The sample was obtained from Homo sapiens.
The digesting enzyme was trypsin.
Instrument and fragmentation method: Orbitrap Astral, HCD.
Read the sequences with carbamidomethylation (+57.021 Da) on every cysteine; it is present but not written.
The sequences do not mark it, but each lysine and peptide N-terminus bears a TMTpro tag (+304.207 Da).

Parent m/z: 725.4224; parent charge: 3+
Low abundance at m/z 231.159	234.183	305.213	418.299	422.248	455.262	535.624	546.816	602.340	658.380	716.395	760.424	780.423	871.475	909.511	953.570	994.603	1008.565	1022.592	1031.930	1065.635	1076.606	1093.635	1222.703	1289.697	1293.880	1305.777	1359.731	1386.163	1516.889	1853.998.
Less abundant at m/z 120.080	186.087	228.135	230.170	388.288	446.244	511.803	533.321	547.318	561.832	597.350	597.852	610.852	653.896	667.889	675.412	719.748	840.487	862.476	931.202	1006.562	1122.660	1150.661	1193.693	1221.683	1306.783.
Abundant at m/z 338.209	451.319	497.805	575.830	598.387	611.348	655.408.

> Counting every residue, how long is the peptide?
15 residues in total.

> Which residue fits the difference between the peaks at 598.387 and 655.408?
The gap equals 57.021 and corresponds to glycine (G), which has a residue mass of 57.021.

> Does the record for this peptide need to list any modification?
Modifications to report: none.

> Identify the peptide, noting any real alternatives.
RVDFSLAGALNAGFK, 0.99

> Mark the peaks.
451.319  y1
598.387  y2
655.408  y3
840.487  y5
953.570  y6
231.159  b1^2
675.412  b3
338.209  b3^2
909.511  b5
455.262  b5^2
1022.592  b6
511.803  b6^2
1093.635  b7
547.318  b7^2
1150.661  b8
575.830  b8^2
1221.683  b9
611.348  b9^2
667.889  b10^2
760.424  b12^2
862.476  b14^2
658.380  b3-17
1076.606  b7-17
602.340  b9-18^2
716.395  b11-17^2
780.423  b13-17^2
994.603  a6
1065.635  a7
1122.660  a8
1193.693  a9
719.748  prec-17^3
186.087  NA internal
228.135  LN internal
120.080  immonium F
305.213  tag ion

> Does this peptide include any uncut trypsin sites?
Missed sites: 1, after R1.